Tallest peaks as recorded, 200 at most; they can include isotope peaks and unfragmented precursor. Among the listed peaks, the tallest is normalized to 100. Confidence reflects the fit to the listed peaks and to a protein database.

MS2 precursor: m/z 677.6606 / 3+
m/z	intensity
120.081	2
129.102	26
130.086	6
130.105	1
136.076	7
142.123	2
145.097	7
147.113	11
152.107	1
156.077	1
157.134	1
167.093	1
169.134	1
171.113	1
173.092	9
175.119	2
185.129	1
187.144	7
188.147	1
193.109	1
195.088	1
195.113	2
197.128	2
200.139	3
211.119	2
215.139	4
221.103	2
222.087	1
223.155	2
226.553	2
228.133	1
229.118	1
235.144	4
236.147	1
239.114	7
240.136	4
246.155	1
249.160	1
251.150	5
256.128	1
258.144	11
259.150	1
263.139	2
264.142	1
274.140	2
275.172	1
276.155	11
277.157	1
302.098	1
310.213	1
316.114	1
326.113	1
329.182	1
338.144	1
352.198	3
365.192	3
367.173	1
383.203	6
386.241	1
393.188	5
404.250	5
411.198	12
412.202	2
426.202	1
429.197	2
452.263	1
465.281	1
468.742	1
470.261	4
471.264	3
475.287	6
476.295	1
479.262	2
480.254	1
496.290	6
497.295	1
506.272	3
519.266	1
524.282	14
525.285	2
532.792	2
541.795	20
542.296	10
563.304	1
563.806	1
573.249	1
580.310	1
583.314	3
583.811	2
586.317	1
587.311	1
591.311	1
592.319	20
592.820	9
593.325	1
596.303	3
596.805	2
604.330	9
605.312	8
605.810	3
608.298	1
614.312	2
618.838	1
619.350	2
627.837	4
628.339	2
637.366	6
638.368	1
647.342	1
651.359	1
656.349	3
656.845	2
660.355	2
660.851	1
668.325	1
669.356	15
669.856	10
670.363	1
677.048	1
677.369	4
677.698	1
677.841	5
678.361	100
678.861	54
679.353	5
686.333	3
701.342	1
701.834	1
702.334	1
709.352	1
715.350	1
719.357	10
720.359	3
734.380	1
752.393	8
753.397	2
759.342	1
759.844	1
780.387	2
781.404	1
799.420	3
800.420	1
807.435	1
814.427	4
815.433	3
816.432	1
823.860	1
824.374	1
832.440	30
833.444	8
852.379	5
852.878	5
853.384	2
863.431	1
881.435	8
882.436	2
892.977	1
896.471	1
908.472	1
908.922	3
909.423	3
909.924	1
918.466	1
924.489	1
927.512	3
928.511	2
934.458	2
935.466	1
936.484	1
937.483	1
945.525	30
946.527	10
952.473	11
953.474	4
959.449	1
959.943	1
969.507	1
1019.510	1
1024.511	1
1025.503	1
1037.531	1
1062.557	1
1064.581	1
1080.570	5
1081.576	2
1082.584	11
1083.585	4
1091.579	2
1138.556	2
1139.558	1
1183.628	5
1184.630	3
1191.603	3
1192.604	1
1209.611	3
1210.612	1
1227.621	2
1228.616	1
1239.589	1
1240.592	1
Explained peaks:
y1 +K	147.113
y2 +Q	275.172
y8	1024.511
y9 +N	1138.556
y10 +T	1239.589
y11²⁺ +Y	701.834
y12²⁺ +D	759.342
y14²⁺ +GE	852.379
y15²⁺ +L	908.922
y16²⁺ +T	959.449
b2 +LT	215.139
y1-H2O	129.102
y1-NH3	130.086
y2-NH3	258.144
b2-H2O	197.128
b3-H2O	310.213
a2	187.144
Y immonium	136.076
y1-H2O isotope	130.105
a2 isotope	188.147
y2-NH3 isotope	259.150
y11²⁺ isotope	702.334
y12²⁺ isotope	759.844
y14²⁺ isotope	852.878
y14²⁺ 2nd isotope	853.384
y15²⁺ isotope	909.423
y15²⁺ 2nd isotope	909.924
y16²⁺ isotope	959.943
y9 isotope	1139.558
y10 isotope	1240.592
Putative IDs:
#1 LTLGEDYTNSVRDEYQK, very likely
Molecular formula: C87H135N23O33
Bond coverage: 10 of 16
Organism: Fervidobacterium pennivorans
Precursor neutral mass: 2029.960 Da
Peptide ends: one end was not made by the enzyme
Order not fixed by the main ion series: G4-E5, S10-Y15

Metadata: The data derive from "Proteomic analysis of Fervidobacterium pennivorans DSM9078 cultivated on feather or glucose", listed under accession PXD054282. The biological source of the sample is Fervidobacterium pennivorans DSM 9078. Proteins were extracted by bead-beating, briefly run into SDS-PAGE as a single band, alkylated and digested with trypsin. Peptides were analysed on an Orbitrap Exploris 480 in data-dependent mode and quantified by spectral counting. The sample: strain: DSM 9078; genome: CP003260. Protein cleavage by trypsin. Acquisition was done on Orbitrap Exploris 480.